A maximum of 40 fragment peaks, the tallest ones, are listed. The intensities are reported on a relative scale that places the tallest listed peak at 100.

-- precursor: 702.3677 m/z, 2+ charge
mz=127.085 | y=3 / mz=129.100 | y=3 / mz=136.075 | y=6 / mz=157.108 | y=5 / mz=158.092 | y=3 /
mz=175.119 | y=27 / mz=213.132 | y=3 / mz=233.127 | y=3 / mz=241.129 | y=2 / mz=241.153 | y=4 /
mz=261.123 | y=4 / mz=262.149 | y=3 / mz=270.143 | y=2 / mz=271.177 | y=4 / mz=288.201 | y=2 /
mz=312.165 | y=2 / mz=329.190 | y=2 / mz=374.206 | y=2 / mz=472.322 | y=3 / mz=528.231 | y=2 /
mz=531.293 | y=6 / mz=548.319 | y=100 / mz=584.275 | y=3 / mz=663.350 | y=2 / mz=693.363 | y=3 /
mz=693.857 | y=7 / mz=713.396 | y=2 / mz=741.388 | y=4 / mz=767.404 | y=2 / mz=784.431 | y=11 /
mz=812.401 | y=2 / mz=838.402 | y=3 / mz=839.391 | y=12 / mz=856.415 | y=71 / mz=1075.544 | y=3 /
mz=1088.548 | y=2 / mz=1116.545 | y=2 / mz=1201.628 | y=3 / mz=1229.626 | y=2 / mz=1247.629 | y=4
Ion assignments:
| m/z | ion |
|---|---|
| 175.119 | y1 +R |
| 288.201 | y2 +L |
| 548.319 | y4 +PY |
| 663.350 | y5 +D |
| 1075.544 | y9 |
| 1247.629 | y11 +TA |
| 329.190 | b3 +RTA |
| 741.388 | b7 |
| 856.415 | b8 +D |
| 1116.545 | b10 +PY |
| 1229.626 | b11 +L |
| 157.108 | y1-H2O |
| 158.092 | y1-NH3 |
| 271.177 | y2-NH3 |
| 531.293 | y4-NH3 |
| 241.129 | b2-NH3 |
| 312.165 | b3-NH3 |
| 838.402 | b8-H2O |
| 839.391 | b8-NH3 |
| 713.396 | a7 |
| 1201.628 | a11 |
| 693.363 | prec-H2O(2+) |
| 693.857 | prec-NH3(2+) |
| 233.127 | internal PY-CO |
| 261.123 | internal PY |
| 270.143 | internal TAP |
| 374.206 | internal PYL |
| 528.231 | internal PVSED |
| 136.075 | imm Y |
Leading candidate: RTAPVSEDPYLR 0.99
Modified residues: none | Calculated mass: 1402.7205 Da | Mass error: +0.3 ppm | Cleavages seen: 6 of 11 | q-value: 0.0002 | Protein: Ribosomal protein l18 (PTSG_06513, F2UG10) | Organism: Salpingoeca rosetta | Residues the ladder does not order: T2-A3, P4-E7, P9-Y10

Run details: Photoaffinity probe (7.5 µM) labelling with UV crosslinking, then click chemistry to biotin-TAMRA. Streptavidin enrichment with on-bead trypsin/Lys-C digestion, or in-gel digestion. Nano-LC on a 50 cm C18 column, DDA on Q Exactive Plus/HF. The peptides result from digestion with trypsin.